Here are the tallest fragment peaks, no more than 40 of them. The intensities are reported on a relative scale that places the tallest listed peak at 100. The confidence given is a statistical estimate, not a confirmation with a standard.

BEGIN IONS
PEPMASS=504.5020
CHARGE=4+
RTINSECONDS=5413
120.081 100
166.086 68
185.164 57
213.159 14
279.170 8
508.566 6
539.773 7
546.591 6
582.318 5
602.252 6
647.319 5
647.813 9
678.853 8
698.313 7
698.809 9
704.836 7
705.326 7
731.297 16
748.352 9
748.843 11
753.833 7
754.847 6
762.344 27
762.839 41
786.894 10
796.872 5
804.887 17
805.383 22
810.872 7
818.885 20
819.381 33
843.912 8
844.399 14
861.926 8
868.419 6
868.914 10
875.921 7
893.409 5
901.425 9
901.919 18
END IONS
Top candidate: VLDDTN[Deamidated]HERERLEQLF (confidence 0.85); something else (confidence 0.15)
Mods: deamidation on N6; Molecular formula: C86H135N25O31; Intensity explained: 54%; Bonds covered: 7 of 15; Species: Homo sapiens; Neutral mass: 2013.979 Da; Order not shown by the fragments: V1-L2, T5-N6, H7-E13
Fragment assignments: immonium F = 120.08; y1 = 166.09; a2 = 185.16; b13++ 13C = 805.38; y14++ = 901.92; b13++ = 804.89; y13++ = 844.40; b2 = 213.16; y12++ = 786.89; b14++ = 868.91; y10++ = 678.85; y2 = 279.17; y14-NH3++ = 893.41

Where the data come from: Species of origin: Homo sapiens. Sample details: material: prefrontal cortex, sarkosyl-insoluble filament extract; clinical group: FTLD-TDP type C; extract: sarkosyl-insoluble, chymotrypsin digest; fraction: 2. Proteolysis: chymotrypsin. Acquired on Q Exactive Plus with HCD.